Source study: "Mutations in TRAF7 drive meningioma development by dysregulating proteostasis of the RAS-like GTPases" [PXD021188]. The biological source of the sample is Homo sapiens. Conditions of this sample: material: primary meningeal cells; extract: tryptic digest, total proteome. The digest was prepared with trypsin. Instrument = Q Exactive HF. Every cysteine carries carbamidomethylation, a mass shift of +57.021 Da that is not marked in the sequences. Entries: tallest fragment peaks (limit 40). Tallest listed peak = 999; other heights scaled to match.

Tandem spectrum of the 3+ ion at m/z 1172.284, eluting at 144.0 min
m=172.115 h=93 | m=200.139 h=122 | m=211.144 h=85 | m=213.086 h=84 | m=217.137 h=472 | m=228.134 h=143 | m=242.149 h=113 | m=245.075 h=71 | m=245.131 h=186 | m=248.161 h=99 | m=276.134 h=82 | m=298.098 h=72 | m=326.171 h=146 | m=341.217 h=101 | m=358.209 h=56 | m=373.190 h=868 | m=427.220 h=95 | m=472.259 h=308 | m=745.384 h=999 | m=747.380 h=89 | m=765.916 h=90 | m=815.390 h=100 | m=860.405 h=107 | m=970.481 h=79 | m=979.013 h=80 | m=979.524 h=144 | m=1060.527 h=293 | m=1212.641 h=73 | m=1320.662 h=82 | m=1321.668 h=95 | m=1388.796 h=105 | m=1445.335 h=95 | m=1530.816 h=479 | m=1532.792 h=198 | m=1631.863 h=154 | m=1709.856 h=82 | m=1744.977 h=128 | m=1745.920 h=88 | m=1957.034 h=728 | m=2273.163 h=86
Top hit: MIQVVDEIDSITTLPDLTPLFISIDPERDTK, probable
Matched intensity: 81% | Cleavages seen: 12 of 30 | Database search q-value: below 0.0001 | Taxon: Homo sapiens
Annotation: internal QV-CO (200.139) | internal LP (211.144) | internal PD (213.086) | a2 (217.137) | internal QV (228.134) | internal IQ (242.149) | internal DE (245.075) | b2 (245.131) | y2 (248.161) | internal LPD (326.171) | internal IQV (341.217) | b3 (373.190) | internal TLPD (427.220) | b4 (472.259) | y6 (745.384) | y13²⁺ (765.916) | b7 (815.390) | y7 (860.405) | y17²⁺ (979.013) | y9 (1060.527) | y11 (1320.662) | y11 M+1 (1321.668) | y13 (1530.816) | y14 (1631.863) | y17 (1957.034)